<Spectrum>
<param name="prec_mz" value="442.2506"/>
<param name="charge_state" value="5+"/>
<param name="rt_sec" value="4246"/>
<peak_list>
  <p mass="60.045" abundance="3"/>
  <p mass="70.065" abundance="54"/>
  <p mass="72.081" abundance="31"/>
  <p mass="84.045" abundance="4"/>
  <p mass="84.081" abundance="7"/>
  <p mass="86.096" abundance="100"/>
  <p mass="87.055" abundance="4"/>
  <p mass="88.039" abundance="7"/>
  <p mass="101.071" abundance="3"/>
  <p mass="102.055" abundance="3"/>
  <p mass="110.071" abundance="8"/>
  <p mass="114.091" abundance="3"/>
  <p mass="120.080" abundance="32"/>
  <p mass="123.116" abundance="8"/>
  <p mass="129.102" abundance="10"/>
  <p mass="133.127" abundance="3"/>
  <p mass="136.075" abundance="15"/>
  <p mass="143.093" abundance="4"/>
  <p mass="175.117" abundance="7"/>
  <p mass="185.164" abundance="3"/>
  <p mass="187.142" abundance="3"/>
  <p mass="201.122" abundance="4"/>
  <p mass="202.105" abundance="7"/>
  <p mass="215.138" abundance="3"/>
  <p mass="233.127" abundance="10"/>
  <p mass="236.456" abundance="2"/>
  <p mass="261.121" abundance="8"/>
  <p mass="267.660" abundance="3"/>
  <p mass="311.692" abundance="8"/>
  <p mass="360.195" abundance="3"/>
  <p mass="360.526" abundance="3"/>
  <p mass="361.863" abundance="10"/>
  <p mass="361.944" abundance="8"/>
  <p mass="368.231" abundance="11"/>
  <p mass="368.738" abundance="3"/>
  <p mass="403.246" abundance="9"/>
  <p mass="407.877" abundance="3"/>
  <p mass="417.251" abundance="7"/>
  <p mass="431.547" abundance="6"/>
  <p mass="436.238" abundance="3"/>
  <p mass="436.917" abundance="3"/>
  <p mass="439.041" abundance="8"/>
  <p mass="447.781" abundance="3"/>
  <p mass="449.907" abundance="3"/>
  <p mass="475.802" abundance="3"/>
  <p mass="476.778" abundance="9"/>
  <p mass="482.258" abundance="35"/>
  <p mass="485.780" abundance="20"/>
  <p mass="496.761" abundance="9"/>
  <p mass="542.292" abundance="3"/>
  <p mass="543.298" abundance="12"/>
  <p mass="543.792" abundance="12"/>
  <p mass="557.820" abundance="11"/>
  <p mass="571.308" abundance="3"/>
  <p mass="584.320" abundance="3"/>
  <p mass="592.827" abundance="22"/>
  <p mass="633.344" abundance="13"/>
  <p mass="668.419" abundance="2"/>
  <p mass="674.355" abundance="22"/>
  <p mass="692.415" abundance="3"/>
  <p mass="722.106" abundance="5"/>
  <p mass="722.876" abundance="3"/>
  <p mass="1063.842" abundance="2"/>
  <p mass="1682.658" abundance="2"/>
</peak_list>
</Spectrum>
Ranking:
1. KRFFALPYVDHFLRLER - 90%
Modifications: none
Elemental formula: C106H159N29O23
Theoretical neutral mass: 2206.2164 Da
Share of listed intensity explained: 69%
Bond coverage: 7 of 16
From protein: Large ribosomal subunit protein uL29m (MRPL47, Q9HD33)
Residues: 197-213
Species: Homo sapiens
Order not shown by the fragments: K1-L6, F12-E16
Explained peaks: [(175.117, "y1 +R"), (417.251, "y6++"), (485.780, "y7++ +H"), (543.298, "y8++ +D"), (592.827, "y9++ +V"), (674.355, "y10++ +Y"), (449.907, "y10+++"), (722.876, "y11++ +P"), (482.258, "y11+++"), (668.419, "y5-H2O"), (476.778, "y7-H2O++"), (584.320, "y9-NH3++"), (633.344, "b5-NH3"), (233.127, "internal PY-CO"), (261.121, "internal PY"), (70.065, "P immonium"), (72.081, "V immonium"), (84.045, "E-H2O immonium"), (84.081, "K-NH3 immonium"), (86.096, "L/I immonium"), (88.039, "D immonium"), (102.055, "E immonium"), (110.071, "H immonium"), (120.080, "F immonium"), (136.075, "Y immonium")]

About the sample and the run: Sample from Homo sapiens. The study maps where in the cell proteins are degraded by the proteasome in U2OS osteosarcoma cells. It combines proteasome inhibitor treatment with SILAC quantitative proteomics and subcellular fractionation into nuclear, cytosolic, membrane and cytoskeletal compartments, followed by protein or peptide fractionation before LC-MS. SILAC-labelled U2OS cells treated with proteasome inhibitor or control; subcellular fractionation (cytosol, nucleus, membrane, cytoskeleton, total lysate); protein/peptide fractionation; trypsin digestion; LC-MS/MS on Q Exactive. Sample details: strain: U2OS; material: cells; method: SILAC labelling, Q Exactive. Proteins were digested with trypsin. Fragmentation was carried out by HCD.